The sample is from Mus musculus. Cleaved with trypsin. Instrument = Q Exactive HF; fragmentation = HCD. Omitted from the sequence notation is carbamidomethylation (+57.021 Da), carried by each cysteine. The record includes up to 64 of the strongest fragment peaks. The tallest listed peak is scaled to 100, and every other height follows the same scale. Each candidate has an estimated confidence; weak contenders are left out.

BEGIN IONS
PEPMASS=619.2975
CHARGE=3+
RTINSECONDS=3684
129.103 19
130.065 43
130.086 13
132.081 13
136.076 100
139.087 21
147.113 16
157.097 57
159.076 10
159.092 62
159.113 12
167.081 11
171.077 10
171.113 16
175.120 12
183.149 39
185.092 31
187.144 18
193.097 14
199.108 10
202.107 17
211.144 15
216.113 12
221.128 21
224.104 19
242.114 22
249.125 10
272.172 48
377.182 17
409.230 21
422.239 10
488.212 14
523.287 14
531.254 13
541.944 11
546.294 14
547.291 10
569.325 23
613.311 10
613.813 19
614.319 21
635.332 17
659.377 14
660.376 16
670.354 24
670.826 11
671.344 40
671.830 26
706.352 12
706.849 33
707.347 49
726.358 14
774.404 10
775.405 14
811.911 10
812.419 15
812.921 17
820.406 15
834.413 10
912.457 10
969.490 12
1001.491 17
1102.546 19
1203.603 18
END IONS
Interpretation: [+26.0157]-ASGYTLTSYWMHWVK - very weak
Ions assigned: Imm-Y (136.08) | Imm-W (159.09) | a2 (157.10) | b2 (185.09) | y4 (569.33) | b3 (242.11) | y1-H2O (129.10) | b3-H2O (224.10) | y1 (147.11) | y11(2+) (726.36) | b5-H2O (488.21) | y1-NH3 (130.09) | b2-H2O (167.08)